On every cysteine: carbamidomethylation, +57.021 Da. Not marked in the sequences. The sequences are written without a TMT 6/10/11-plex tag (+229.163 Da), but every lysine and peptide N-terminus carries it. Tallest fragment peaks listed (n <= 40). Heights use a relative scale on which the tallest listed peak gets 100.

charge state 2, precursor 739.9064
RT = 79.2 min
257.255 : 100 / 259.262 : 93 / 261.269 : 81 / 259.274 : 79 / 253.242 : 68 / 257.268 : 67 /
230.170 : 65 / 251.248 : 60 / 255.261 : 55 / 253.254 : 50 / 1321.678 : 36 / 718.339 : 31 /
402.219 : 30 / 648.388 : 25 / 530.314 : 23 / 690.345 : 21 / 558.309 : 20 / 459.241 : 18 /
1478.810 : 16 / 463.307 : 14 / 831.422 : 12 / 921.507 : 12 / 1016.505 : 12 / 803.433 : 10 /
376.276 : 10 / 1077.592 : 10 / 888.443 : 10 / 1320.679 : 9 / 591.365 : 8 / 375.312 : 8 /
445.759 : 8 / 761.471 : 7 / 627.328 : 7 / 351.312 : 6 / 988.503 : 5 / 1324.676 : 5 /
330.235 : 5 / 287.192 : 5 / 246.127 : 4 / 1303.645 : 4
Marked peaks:
y(1) 376.276
y(2) 463.307
y(3) 591.365
y(4) 648.388
y(5) 761.471
y(6) 921.507
y(8) 1077.592
b(1) 287.192
b(2) 402.219
b(3) 459.241
b(4) 558.309
b(5) 718.339
b(6) 831.422
b(7) 888.443
b(8) 1016.505
a(4) 530.314
a(5) 690.345
a(6) 803.433
a(8) 988.503
p 1478.810
cleaved tag 230.170
Matches:
1. GDGVCIGQSK (0.99)
Modified residues: only the fixed ones
Formula: C56[13C]8H109N15[15N]2O20S
Precursor mass error: +1.2 ppm
Cleavages seen: 9 of 9
Species: Mytilus galloprovincialis
Residues whose order the peaks leave open: none

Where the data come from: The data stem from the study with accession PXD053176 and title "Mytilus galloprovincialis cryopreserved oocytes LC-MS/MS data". Biological source: Mytilus galloprovincialis. The sample: material: oocytes; multiplexed conditions: seawater control, DMSO 1.5 M, ethylene glycol 1.5 M, each cryoprotectant with flash freezing or monitored slow freezing; fraction: 4. Protease for the digest: trypsin. MS/MS acquired on LTQ Orbitrap Elite.